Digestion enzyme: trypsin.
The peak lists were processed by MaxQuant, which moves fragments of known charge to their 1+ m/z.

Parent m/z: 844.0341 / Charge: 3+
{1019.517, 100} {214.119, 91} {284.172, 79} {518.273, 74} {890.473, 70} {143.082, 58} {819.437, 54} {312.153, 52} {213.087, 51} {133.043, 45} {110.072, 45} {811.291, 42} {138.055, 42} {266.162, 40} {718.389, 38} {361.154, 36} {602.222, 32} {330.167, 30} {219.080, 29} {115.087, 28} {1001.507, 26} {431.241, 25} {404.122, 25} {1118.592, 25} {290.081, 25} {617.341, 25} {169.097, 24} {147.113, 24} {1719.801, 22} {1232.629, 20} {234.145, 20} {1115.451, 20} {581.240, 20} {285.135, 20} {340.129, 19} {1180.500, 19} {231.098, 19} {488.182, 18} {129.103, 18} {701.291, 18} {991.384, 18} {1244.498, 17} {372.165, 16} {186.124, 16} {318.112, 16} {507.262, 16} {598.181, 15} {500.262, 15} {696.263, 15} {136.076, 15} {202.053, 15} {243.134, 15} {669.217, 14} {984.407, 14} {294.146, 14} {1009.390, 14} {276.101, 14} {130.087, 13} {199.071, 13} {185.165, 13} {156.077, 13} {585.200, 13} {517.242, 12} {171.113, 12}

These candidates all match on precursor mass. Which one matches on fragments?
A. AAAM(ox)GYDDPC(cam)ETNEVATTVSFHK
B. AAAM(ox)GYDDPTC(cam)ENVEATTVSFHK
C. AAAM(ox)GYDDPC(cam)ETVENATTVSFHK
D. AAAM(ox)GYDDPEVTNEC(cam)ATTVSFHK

Chosen: B (AAAM(ox)GYDDPTC(cam)ENVEATTVSFHK). Matched ions (b and y): 17 for A, 19 for B, 16 for C and 15 for D.

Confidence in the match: 99%
Fragment assignments: 1019.517 [y9] | 214.119 [b3] | 284.172 [y2] | 518.273 [y4] | 890.473 [y8] | 143.082 [b2] | 819.437 [y7] | 213.087 [internal DP] | 133.043 [Imm-C(cam)] | 110.072 [Imm-H] | 811.291 [b8] | 266.162 [y2-H2O] | 718.389 [y6] | 361.154 [b4] | 602.222 [internal PTC(cam)EN] | 219.080 [internal AM(ox)] | 115.087 [a2] | 1001.507 [y9-H2O] | 431.241 [y3] | 404.122 [internal C(cam)EN] | 1118.592 [y10] | 290.081 [internal C(cam)E] | 617.341 [y5] | 147.113 [y1] | 1719.801 [y15] | 1232.629 [y11] | 581.240 [b6] | 285.135 [internal FH] | 488.182 [internal PTC(cam)E] | 129.103 [y1-H2O] | 701.291 [internal PTC(cam)ENV] | 991.384 [b10-H2O] | 372.165 [internal SFH] | 186.124 [a3] | 500.262 [y4-H2O] | 696.263 [b7] | 136.076 [Imm-Y] | 1009.390 [b10] | 276.101 [internal AM(ox)G] | 130.087 [y1-NH3] | 517.242 [b6-CH4SO]